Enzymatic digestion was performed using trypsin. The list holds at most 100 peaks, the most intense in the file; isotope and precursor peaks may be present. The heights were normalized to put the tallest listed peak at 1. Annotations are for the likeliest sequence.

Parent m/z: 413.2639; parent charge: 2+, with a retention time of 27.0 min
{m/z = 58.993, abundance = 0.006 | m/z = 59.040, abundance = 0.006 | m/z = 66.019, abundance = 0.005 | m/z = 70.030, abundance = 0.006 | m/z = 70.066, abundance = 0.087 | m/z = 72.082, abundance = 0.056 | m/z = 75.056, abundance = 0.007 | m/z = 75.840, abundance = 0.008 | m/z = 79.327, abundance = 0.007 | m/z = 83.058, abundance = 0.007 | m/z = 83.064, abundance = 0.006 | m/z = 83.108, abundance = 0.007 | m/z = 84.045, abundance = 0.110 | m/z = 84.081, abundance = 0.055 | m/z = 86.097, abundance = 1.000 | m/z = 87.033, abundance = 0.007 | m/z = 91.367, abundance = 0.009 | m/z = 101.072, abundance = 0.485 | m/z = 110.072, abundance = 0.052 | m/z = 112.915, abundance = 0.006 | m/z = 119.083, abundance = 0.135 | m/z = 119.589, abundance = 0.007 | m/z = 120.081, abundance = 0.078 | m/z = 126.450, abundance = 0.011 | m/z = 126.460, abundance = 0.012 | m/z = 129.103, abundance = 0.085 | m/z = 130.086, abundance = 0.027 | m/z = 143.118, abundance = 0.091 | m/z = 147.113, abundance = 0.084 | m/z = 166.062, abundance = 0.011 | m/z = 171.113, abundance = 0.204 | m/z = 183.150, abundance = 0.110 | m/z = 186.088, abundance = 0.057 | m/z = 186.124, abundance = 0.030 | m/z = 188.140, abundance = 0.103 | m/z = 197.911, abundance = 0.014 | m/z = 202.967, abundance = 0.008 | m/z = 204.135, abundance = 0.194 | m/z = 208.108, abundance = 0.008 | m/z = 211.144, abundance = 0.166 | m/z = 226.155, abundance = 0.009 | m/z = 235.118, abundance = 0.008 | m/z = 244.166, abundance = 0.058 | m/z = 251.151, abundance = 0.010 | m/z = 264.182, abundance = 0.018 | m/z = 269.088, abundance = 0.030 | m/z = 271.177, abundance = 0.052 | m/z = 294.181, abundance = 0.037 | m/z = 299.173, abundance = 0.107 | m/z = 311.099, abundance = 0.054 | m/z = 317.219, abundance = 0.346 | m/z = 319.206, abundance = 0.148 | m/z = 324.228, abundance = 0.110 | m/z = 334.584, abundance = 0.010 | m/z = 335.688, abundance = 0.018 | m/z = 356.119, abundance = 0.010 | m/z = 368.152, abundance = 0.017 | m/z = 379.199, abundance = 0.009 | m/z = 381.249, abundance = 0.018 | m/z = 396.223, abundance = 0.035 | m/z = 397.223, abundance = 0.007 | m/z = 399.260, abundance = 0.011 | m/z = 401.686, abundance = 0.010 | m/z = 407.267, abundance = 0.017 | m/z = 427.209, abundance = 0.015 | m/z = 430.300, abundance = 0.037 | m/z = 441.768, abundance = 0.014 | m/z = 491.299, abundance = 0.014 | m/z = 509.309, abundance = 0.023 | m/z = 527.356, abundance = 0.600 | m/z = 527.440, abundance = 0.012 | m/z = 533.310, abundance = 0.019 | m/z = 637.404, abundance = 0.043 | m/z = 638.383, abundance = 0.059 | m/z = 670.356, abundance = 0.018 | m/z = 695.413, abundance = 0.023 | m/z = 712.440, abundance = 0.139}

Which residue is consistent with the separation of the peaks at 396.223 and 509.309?
The spacing comes out at 113.086. That corresponds to leucine or isoleucine (L/I), residue mass 113.084.

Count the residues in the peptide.
It has 8 residues.

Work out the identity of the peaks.
147.113 y1 | 204.135 y2 | 317.219 y3 | 430.300 y4 | 527.356 y5 | 264.182 y5^2 | 712.440 y7 | 171.113 b2 | 299.173 b3 | 396.223 b4 | 509.309 b5 | 129.103 y1-H2O | 130.086 y1-NH3 | 186.124 y2-H2O | 638.383 y6-NH3 | 695.413 y7-NH3 | 379.199 b4-NH3 | 491.299 b5-H2O | 143.118 a2 | 271.177 a3 | 183.150 PI-CO internal | 186.088 GQ internal | 211.144 PI internal | 324.228 PIL internal | 381.249 PILG internal | 70.066 imm(P) | 84.045 imm(Q-NH3) | 84.081 imm(K-NH3) | 86.097 imm(L/I) | 101.072 imm(Q) | 397.223 b4 iso1

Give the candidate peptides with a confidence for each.
LGQPILGK (0.99)

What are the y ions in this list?
y1, y2, y3, y4, y5 and y7.